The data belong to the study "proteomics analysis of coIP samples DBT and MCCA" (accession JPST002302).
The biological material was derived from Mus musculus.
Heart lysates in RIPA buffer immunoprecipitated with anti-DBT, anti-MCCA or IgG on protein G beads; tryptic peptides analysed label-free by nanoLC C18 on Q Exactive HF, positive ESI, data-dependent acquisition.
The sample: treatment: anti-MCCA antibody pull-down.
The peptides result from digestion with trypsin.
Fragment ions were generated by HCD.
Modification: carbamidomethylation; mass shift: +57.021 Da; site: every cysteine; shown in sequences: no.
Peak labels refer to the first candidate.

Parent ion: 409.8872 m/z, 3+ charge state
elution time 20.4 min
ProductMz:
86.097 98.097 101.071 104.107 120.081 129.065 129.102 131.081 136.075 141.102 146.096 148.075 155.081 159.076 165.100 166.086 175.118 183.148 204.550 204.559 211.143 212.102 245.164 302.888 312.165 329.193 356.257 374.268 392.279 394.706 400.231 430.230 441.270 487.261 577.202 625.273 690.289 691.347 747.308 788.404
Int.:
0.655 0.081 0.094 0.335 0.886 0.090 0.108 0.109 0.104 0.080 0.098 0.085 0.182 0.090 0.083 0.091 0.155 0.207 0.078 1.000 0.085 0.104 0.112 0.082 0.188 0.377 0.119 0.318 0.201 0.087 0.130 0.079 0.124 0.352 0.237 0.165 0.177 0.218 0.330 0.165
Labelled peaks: 86.097 is Imm-L/I | 120.081 is Imm-F | 131.081 is a2 | 155.081 is int PG | 159.076 is b2 | 165.100 is y3^2+ | 175.118 is y1 | 183.148 is int PL-28 | 211.143 is int PL | 212.102 is b3-18 | 312.165 is y3-17 | 329.193 is y3 | 394.706 is y8^2+ | 400.231 is y4 | 487.261 is y5 | 691.347 is y7 | 788.404 is y8
Candidates:
* ASAPLPGFSAPGR, 0.99
Molecular formula: C55H86N16O16; Theoretical neutral mass: 1226.6408 Da; Share of listed intensity explained: 49%; Backbone bonds with an ion: 7 of 12; Protein match: Heat shock protein beta-6 (Hspb6, Q5EBG6)